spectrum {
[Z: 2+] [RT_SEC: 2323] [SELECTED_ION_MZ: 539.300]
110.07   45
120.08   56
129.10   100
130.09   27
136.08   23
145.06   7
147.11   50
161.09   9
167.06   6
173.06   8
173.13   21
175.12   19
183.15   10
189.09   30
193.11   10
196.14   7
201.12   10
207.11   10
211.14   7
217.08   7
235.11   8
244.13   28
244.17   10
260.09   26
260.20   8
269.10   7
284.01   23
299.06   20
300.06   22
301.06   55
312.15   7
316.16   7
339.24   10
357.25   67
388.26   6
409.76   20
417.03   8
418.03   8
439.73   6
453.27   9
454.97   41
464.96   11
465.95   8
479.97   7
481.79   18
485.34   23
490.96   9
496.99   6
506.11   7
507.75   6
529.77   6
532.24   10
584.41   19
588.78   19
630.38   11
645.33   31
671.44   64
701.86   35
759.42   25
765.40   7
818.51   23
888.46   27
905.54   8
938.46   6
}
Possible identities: {"DGSFSVKPLK": "firm"}
Mods: none; Monoisotopic mass: 1076.5866 Da; Bond coverage: 9 of 9; Source protein: E3 ubiquitin-protein ligase MGRN1 (MGRN1, O60291); Taxon: Homo sapiens; Stretches of unproven order: none
Assignments: 147.11 = y1; 260.20 = y2; 357.25 = y3; 485.34 = y4; 584.41 = y5; 671.44 = y6; 818.51 = y7; 409.76 = y7++; 905.54 = y8; 453.27 = y8++; 481.79 = y9++; 173.06 = b2; 260.09 = b3; 129.10 = y1-H2O; 130.09 = y1-NH3; 339.24 = y3-H2O; 145.06 = a2; 120.08 = Imm-F

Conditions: The specimen is from Homo sapiens. Dissociation method: HCD.